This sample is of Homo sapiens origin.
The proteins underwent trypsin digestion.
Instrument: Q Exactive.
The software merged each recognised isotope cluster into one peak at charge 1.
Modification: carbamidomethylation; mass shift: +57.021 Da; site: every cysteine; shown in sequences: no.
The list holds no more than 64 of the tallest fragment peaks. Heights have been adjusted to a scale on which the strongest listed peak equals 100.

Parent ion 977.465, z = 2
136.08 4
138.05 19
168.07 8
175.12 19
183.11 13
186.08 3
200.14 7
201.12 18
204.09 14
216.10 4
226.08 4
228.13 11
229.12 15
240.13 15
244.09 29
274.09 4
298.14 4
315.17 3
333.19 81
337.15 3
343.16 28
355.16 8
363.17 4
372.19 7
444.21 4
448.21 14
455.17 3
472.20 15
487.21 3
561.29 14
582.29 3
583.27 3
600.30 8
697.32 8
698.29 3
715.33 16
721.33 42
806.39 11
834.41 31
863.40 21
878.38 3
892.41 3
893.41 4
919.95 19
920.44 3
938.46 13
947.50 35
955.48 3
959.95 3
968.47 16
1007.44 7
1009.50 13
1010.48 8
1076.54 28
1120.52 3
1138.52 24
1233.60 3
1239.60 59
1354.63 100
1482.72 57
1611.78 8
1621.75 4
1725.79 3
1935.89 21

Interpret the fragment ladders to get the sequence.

The precursor ion (m/z 977.465, charge 2+) has a neutral mass of 1952.915 Da.

With water plus a proton (19.018) as the starting point, the y ladder from the C-terminus reads:
y1 175.12: +156.10 = R
y3 333.19: +158.07 = a gap that fits A + S, or G + T (order open)
y4 448.21: +115.02 = D
y5 561.29: +113.08 = L/I
y6 721.33: +160.04 = C(+57.02)
y7 834.41: +113.08 = L/I
y8 947.50: +113.09 = L/I
y9 1076.54: +129.04 = E
y10 1239.60: +163.06 = Y
y11 1354.63: +115.03 = D
y12 1482.72: +128.09 = K
y13 1611.78: +129.06 = E
From the final y ion to the whole peptide (MH+): 342.14 = residues not identified by this step

b series (read from the N-terminus; start 1.007, a proton):
b2 229.12: +228.11 = a gap that fits D + L/I, or E + V, or M + P (order open)
b3 343.16: +114.04 = N
b4 472.20: +129.04 = E
b5 600.30: +128.10 = K
b6 715.33: +115.03 = D
b7 878.38: +163.05 = Y
b8 1007.44: +129.06 = E
b9 1120.52: +113.08 = L/I
b10 1233.60: +113.08 = L/I
b(n) 1621.75: +388.15 = residues not identified by this step
Subtracting water and the last b ion from MH+: 314.16 = a gap that fits K + W (order open)

That gives [gap 228.11]NEKDYELLCLD[gap 158.07]R; these steps do not settle the rest. Any L could be I.

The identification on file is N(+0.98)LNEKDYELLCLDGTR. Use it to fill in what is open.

228.11 = N(+0.98)L (calculated 228.111)
158.07 = GT (calculated 158.069)
Whole peptide: calculated 1952.915 Da, measured 1952.915.

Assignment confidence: 95%
Peak annotations: 136.08 is immonium Y, 175.12 is y1, 200.14 is LN-CO internal, 201.12 is a2, 216.10 is NE-CO internal, 226.08 is NE-H2O internal, 228.13 is LN internal, 229.12 is b2, 244.09 is NE internal, 315.17 is a3, 333.19 is y3, 343.16 is b3, 372.19 is NEK internal, 444.21 is a4, 448.21 is y4, 455.17 is b4-NH3, 472.20 is b4, 487.21 is NEKD internal, 561.29 is y5, 582.29 is b5-H2O, 583.27 is b5-NH3, 600.30 is b5, 697.32 is b11^2, 698.29 is b6-NH3, 715.33 is b6, 721.33 is y6, 806.39 is y13^2, 834.41 is y7, 863.40 is y14^2, 878.38 is b7, 919.95 is y15^2, 947.50 is y8, 1007.44 is b8, 1076.54 is y9, 1120.52 is b9, 1233.60 is b10, 1239.60 is y10, 1354.63 is y11, 1482.72 is y12, 1611.78 is y13, 1621.75 is b13, 1725.79 is y14